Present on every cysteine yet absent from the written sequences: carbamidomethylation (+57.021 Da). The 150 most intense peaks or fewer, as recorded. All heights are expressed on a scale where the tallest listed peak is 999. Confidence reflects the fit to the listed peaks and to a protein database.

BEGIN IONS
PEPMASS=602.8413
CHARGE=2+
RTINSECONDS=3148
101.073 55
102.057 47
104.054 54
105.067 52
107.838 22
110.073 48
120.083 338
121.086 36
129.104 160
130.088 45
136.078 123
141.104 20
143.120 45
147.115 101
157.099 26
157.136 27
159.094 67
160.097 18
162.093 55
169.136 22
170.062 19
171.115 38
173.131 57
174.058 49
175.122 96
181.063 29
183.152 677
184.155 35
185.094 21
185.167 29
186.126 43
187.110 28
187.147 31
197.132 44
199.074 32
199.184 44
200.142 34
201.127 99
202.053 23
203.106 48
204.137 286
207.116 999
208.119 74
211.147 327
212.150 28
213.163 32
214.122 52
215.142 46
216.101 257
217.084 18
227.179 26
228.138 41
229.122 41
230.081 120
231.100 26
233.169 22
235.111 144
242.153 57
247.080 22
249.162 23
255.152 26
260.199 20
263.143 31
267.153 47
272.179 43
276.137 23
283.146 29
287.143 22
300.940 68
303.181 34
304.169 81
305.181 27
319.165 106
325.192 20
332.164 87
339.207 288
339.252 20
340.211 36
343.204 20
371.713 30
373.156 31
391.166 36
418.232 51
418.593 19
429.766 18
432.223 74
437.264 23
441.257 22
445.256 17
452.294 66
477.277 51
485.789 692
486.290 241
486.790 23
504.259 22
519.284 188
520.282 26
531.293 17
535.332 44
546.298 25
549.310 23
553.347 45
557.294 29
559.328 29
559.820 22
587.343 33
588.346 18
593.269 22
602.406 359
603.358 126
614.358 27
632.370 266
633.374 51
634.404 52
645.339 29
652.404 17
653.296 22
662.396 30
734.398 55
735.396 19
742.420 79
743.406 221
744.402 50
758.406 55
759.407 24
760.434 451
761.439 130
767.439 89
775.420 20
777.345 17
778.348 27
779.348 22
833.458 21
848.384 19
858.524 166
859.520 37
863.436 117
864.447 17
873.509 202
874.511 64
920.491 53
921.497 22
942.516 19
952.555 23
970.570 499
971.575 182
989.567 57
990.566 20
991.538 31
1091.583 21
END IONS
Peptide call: SFPIQLTVDGK 0.99
Mods: none; Elemental formula: C55H89N13O17; Calculated monoisotopic mass: 1203.6499 Da; Matched intensity: 65%; Cleavages seen: 10 of 10
Matched peaks: 101.073 = imm Q; 120.083 = imm F; 121.086 = imm F iso1; 129.104 = y1-H2O; 130.088 = y1-NH3; 147.115 = y1; 173.131 = int(TV-CO); 183.152 = int(PI-CO); 184.155 = int(PI-CO) iso1; 186.126 = y2-H2O; 187.110 = y2-NH3; 187.147 = int(LT-CO); 197.132 = int(LT-H2O); 201.127 = int(TV); 204.137 = y2; 207.116 = a2; 208.119 = a2 iso1; 211.147 = int(PI); 212.150 = int(PI) iso1; 215.142 = int(LT); 235.111 = b2; 242.153 = int(IQ); 304.169 = a3; 319.165 = y3; 325.192 = int(QLT-H2O); 332.164 = b3; 339.207 = int(PIQ); 340.211 = int(PIQ) iso1; 343.204 = int(QLT); 371.713 = y7-H2O²⁺; 418.232 = y4; 437.264 = y8²⁺; 452.294 = int(PIQL); 477.277 = y9-NH3²⁺; 485.789 = y9²⁺; 486.290 = y9²⁺ iso1; 486.790 = y9²⁺ iso2; 519.284 = y5; 520.282 = y5 iso1; 559.328 = y10²⁺; 614.358 = y6-H2O; 632.370 = y6; 633.374 = y6 iso1; 742.420 = y7-H2O; 743.406 = y7-NH3; 760.434 = y7; 761.439 = y7 iso1; 873.509 = y8; 874.511 = y8 iso1; 952.555 = y9-H2O; 970.570 = y9; 971.575 = y9 iso1

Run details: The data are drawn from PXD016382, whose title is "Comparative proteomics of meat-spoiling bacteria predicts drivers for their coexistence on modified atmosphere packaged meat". The digest was prepared with trypsin. Peptides were fragmented with HCD and the spectra were recorded on Q Exactive HF-X.